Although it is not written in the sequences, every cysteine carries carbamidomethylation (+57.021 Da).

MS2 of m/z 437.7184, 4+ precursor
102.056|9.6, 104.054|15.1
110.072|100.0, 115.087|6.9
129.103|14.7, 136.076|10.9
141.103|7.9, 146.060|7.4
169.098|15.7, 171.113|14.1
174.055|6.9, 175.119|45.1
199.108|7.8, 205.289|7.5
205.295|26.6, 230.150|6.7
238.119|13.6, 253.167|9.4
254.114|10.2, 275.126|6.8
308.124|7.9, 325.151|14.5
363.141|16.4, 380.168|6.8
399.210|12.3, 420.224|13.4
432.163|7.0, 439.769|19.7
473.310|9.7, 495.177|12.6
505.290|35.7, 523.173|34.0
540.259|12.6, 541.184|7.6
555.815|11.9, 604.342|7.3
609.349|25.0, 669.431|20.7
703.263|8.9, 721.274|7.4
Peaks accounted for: 175.12 = y1 | 399.21 = y3 | 609.35 = y5 | 439.77 = y7²⁺ | 505.29 = y8²⁺ | 555.82 = y9²⁺ | 604.34 = y10²⁺ | 541.18 = b4 | 363.14 = b3-H2O | 523.17 = b4-H2O | 721.27 = b6-H2O | 102.06 = a1 | 171.11 = int(PT-CO) | 199.11 = int(PT) | 104.05 = immonium M | 110.07 = immonium H
Ranked matches:
* ENHCPTMLRPLSHR (prob. 99%)
PTMs: only the fixed ones; Formula: C72H118N26O21S2; Monoisotopic mass: 1746.8406 Da; Mass error: +2.2 ppm; Matched intensity: 58%; From protein: Kinesin-like protein KIF22 (KIF22, Q14807); Position in protein: 505-518; Neutral mass: 1746.844 Da; Order not fixed by the main ion series: E1-C4, L8-R9, P10-L11, S12-H13

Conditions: Species: Homo sapiens. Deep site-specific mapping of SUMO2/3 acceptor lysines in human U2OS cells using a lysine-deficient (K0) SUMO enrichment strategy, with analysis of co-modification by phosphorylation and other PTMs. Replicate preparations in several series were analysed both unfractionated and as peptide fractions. Experimental condition: strain: U2OS; material: cells; method: Q Exactive HF; fraction: F3. Protein cleavage by trypsin. How were the ions fragmented? By HCD.